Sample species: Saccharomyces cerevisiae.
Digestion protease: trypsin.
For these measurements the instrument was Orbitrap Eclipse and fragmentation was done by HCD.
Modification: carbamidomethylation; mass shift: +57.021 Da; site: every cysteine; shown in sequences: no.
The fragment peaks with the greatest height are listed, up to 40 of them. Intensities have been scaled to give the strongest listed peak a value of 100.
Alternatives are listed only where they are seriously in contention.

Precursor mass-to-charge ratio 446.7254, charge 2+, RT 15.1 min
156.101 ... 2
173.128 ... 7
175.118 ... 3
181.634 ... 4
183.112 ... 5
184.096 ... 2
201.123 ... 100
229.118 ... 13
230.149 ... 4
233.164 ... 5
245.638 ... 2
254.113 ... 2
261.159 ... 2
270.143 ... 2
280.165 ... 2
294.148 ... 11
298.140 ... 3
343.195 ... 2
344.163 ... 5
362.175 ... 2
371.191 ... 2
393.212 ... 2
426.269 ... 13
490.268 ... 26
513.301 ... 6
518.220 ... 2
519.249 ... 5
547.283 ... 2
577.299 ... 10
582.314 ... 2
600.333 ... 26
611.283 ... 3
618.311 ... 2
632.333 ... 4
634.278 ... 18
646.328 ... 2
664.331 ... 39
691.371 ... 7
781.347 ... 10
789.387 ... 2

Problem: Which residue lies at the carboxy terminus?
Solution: Lysine, i.e. K.

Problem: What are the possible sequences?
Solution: DLSSPVM[Oxidation]K [very high, 99%]

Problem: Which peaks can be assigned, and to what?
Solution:
m/z 201.12: a2
m/z 664.33: y6
m/z 600.33: y6-CH4SO
m/z 490.27: y4
m/z 426.27: y4-CH4SO
m/z 229.12: b2
m/z 294.15: y2
m/z 577.30: y5
m/z 513.30: y5-CH4SO
m/z 344.16: internal-PVM[Oxidation]
m/z 230.15: y2-CH4SO
m/z 298.14: b3-H2O
m/z 245.64: y4++
m/z 393.21: y3
m/z 646.33: y6-H2O
m/z 371.19: internal-SSPV

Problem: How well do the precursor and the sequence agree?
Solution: The error is -1.0 ppm relative to the theoretical m/z of 446.7259.

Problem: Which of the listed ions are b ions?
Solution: b2.

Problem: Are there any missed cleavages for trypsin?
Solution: Zero missed sites.